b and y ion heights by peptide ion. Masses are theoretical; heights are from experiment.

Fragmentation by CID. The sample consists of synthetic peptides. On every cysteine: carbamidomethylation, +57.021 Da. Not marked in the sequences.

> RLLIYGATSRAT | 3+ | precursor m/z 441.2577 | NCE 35
[135.600, 21] "b2++"
[268.145, 14] "y5++"
[303.664, 7] "y6++"
[330.216, 25] "b5++"
[332.175, 7] "y7++"
[347.204, 14] "y3"
[358.726, 25] "b6++"
[383.277, 14] "b3"
[394.245, 71] "b7++"
[413.706, 29] "y8++"
[434.236, 29] "y4"
[488.285, 11] "b9++"
[496.361, 100] "b4"
[535.283, 43] "y5"
[566.335, 32] "b10++"
[601.854, 86] "b11++"
[606.321, 4] "y6"
[659.424, 43] "b5"
[663.342, 7] "y7"
[716.445, 18] "b6"
[787.482, 11] "b7"

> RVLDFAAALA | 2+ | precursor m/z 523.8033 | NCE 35
[203.139, 3] "y2"
[387.219, 1] "b7++"
[422.737, 24] "b8++"
[479.279, 100] "b9++"
[702.393, 1] "b6"
[773.430, 3] "b7"
[844.468, 23] "b8"

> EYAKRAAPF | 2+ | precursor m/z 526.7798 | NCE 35
[166.086, 36] "y1"
[246.626, 9] "b4++"
[263.139, 95] "y2"
[293.113, 5] "b2"
[334.176, 14] "y3"
[345.208, 5] "y6++"
[364.150, 5] "b3"
[380.727, 27] "y7++"
[395.714, 9] "b7++"
[405.213, 5] "y4"
[444.240, 100] "b8++"
[462.259, 91] "y8++"
[492.245, 14] "b4"
[561.314, 23] "y5"
[648.346, 14] "b5"
[689.409, 32] "y6"
[719.383, 9] "b6"
[760.446, 45] "y7"
[790.421, 77] "b7"
[887.473, 14] "b8"

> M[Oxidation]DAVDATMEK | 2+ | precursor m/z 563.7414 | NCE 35
[263.070, 37] "b2"
[276.155, 4] "y2"
[334.107, 48] "b3"
[407.196, 8] "y3"
[432.710, 1] "y8++"
[433.175, 25] "b4"
[490.224, 1] "y9++"
[508.244, 14] "y4"
[548.202, 10] "b5"
[579.281, 21] "y5"
[619.239, 2] "b6"
[694.308, 100] "y6"
[720.287, 2] "b7"
[793.376, 77] "y7"
[851.327, 2] "b8"
[864.413, 40] "y8"
[979.440, 7] "y9"
[980.370, 6] "b9"

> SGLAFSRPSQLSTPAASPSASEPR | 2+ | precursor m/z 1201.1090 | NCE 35
[476.250, 4] "b5"
[488.246, 2] "y4"
[559.283, 8] "y5"
[563.282, 1] "b6"
[646.315, 4] "y6"
[666.849, 2] "b13++"
[685.849, 2] "y14++"
[719.383, 44] "b7"
[743.368, 25] "y7"
[830.400, 22] "y8"
[901.437, 14] "y9"
[903.468, 10] "b9"
[921.971, 5] "b19++"
[963.487, 8] "y19++"
[972.474, 5] "y10"
[1031.527, 12] "b10"
[1037.022, 5] "y20++"
[1069.527, 100] "y11"
[1072.540, 10] "y21++"
[1129.082, 9] "y22++"
[1144.611, 15] "b11"
[1157.593, 6] "y23++"
[1170.575, 56] "y12"
[1231.643, 12] "b12"
[1257.607, 25] "y13"
[1332.691, 24] "b13"
[1370.691, 25] "y14"
[1498.750, 6] "y15"
[1500.781, 10] "b15"
[1571.818, 26] "b16"
[1585.782, 5] "y16"
[1658.850, 31] "b17"
[1682.834, 89] "y17"
[1842.934, 2] "b19"
[1913.972, 6] "b20"

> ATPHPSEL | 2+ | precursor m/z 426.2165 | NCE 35
[132.102, 3] "y1"
[173.092, 32] "b2"
[340.174, 18] "y6++"
[360.669, 8] "b7++"
[390.698, 2] "y7++"
[407.204, 9] "b4"
[445.229, 16] "y4"
[591.289, 1] "b6"
[679.341, 100] "y6"
[720.331, 12] "b7"

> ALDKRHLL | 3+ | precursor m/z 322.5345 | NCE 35
[132.102, 16] "y1"
[185.128, 30] "b2"
[191.626, 4] "y3++"
[214.629, 7] "b4++"
[245.186, 35] "y2"
[269.677, 5] "y4++"
[292.679, 4] "b5++"
[300.155, 33] "b3"
[333.724, 65] "y5++"
[361.209, 37] "b6++"
[382.245, 11] "y3"
[391.238, 100] "y6++"
[417.751, 79] "b7++"
[428.250, 7] "b4"
[447.780, 51] "y7++"
[584.352, 5] "b5"

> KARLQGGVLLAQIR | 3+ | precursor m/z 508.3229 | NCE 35
[175.119, 3] "y1"
[288.203, 7] "y2"
[299.195, 2] "b5++"
[300.695, 6] "y5++"
[327.706, 2] "b6++"
[356.240, 6] "b3"
[357.237, 9] "y6++"
[405.751, 47] "b8++"
[416.262, 21] "y3"
[462.293, 76] "b9++"
[463.793, 1] "y9++"
[469.325, 5] "b4"
[487.299, 100] "y4"
[518.835, 14] "b10++"
[554.353, 12] "b11++"
[584.364, 1] "y11++"
[597.383, 7] "b5"
[600.383, 84] "y5"
[618.383, 8] "b12++"
[654.405, 3] "b6"
[662.415, 3] "y12++"
[674.925, 5] "b13++"
[697.933, 39] "y13++"
[711.426, 4] "b7"
[713.467, 41] "y6"
[810.494, 15] "b8"
[812.535, 3] "y7"
[869.557, 1] "y8"
[923.578, 8] "b9"
[926.578, 2] "y9"

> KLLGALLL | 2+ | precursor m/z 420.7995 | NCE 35
[132.102, 20] "y1"
[242.186, 5] "b2"
[245.186, 18] "y2"
[298.710, 4] "b6++"
[355.270, 53] "b3"
[358.270, 22] "y3"
[412.292, 53] "b4"
[429.307, 2] "y4"
[483.329, 29] "b5"
[486.329, 9] "y5"
[596.413, 32] "b6"
[599.413, 9] "y6"
[709.497, 100] "b7"

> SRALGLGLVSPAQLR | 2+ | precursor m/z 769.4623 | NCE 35
[244.140, 7] "b2"
[288.203, 3] "y2"
[315.178, 7] "b3"
[328.198, 2] "b7++"
[384.740, 7] "b8++"
[385.730, 7] "y7++"
[416.262, 6] "y3"
[428.262, 9] "b4"
[434.274, 2] "b9++"
[442.272, 7] "y8++"
[477.790, 11] "b10++"
[485.283, 9] "b5"
[487.299, 6] "y4"
[526.317, 2] "b11++"
[527.324, 6] "y10++"
[555.835, 6] "y11++"
[561.835, 5] "b12++"
[584.352, 41] "y5"
[598.367, 16] "b6"
[612.377, 3] "y12++"
[625.864, 9] "b13++"
[655.389, 24] "b7"
[671.383, 67] "y6"
[682.406, 15] "b14++"
[725.946, 17] "y14++"
[867.541, 48] "b9"
[883.536, 17] "y8"
[940.557, 100] "y9"
[954.573, 62] "b10"
[1051.626, 5] "b11"
[1053.641, 17] "y10"
[1110.663, 40] "y11"
[1122.663, 21] "b12"
[1223.747, 20] "y12"
[1250.722, 17] "b13"
[1294.784, 44] "y13"
[1363.806, 33] "b14"

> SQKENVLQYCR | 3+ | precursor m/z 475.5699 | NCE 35
[175.119, 2] "y1"
[216.098, 5] "b2"
[249.610, 3] "y3++"
[313.639, 9] "y4++"
[335.150, 15] "y2"
[344.193, 19] "b3"
[370.181, 26] "y5++"
[400.219, 39] "b7++"
[419.716, 2] "y6++"
[464.248, 42] "b8++"
[498.213, 49] "y3"
[541.258, 1] "y8++"
[545.780, 4] "b9++"
[587.278, 3] "b5"
[605.306, 26] "y9++"
[626.271, 100] "y4"
[669.335, 4] "y10++"
[686.347, 40] "b6"
[739.356, 14] "y5"
[799.431, 7] "b7"
[927.489, 1] "b8"

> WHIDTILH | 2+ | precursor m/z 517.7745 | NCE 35
[156.077, 15] "y1"
[269.161, 9] "y2"
[324.146, 83] "b2"
[382.245, 2] "y3"
[383.698, 2] "b6++"
[424.735, 47] "y7++"
[437.230, 23] "b3"
[440.240, 4] "b7++"
[483.293, 10] "y4"
[552.257, 6] "b4"
[598.320, 26] "y5"
[653.304, 1] "b5"
[711.404, 100] "y6"
[766.388, 9] "b6"
[848.462, 5] "y7"
[879.472, 28] "b7"

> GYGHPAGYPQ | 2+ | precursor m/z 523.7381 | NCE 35
[244.129, 56] "y2"
[402.177, 2] "b8++"
[407.193, 4] "y3"
[413.696, 2] "y8++"
[415.172, 7] "b4"
[450.704, 21] "b9++"
[464.214, 2] "y4"
[495.227, 4] "y9++"
[512.225, 13] "b5"
[583.262, 5] "b6"
[632.304, 8] "y6"
[640.284, 5] "b7"
[769.363, 1] "y7"
[803.347, 100] "b8"
[826.384, 4] "y8"
[900.400, 7] "b9"